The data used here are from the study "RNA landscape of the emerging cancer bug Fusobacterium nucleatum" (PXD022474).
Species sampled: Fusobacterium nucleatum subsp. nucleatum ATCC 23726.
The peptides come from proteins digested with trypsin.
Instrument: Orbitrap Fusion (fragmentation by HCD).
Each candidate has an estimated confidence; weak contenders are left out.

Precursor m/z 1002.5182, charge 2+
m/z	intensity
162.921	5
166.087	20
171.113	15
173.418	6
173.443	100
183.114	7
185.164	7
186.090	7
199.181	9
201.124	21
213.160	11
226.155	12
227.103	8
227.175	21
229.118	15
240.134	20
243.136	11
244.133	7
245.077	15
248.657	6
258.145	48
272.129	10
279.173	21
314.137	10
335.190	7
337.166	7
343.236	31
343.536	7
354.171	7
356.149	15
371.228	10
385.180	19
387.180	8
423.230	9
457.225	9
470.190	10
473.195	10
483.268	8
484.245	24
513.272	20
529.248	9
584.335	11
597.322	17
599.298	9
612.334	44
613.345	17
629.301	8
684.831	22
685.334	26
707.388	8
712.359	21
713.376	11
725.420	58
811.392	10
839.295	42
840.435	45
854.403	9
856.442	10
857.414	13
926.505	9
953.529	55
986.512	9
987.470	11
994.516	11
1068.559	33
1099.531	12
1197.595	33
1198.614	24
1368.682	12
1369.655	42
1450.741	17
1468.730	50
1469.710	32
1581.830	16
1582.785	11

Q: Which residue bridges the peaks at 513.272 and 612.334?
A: The spacing of 99.062 matches valine (V), whose residue mass is 99.068.

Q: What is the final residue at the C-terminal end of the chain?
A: Residue: phenylalanine (F).

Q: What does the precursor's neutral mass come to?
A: Result 2003.022 Da; calc: (m/z − 1.00728) × 2.

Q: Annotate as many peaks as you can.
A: 166.087 y1, 279.173 y2, 423.230 y4, 226.155 b2, 513.272 b5, 612.334 b6, 725.420 b7, 840.435 b8, 953.529 b9, 1068.559 b10, 1197.595 b11, 599.298 b11 2+, 1369.655 b13, 685.334 b13 2+, 1468.730 b14, 1581.830 b15, 240.134 int(ISG-H2O), 258.145 int(ISG), 371.228 int(ISGL), 484.245 int(PSAEV), 597.322 int(PSAEVI)

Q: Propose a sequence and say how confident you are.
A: KPSAEVIDIDEN[Deamidated]GVISGLF (0.85)

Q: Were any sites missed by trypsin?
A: The peptide contains none.

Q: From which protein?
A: Formate--tetrahydrofolate ligase (fhs, Q8RHF4), residues 526 to 544.

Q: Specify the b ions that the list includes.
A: b2, b5, b6, b7, b8, b9, b10, b11, b13, b14 and b15.

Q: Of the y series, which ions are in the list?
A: y1, y2 and y4.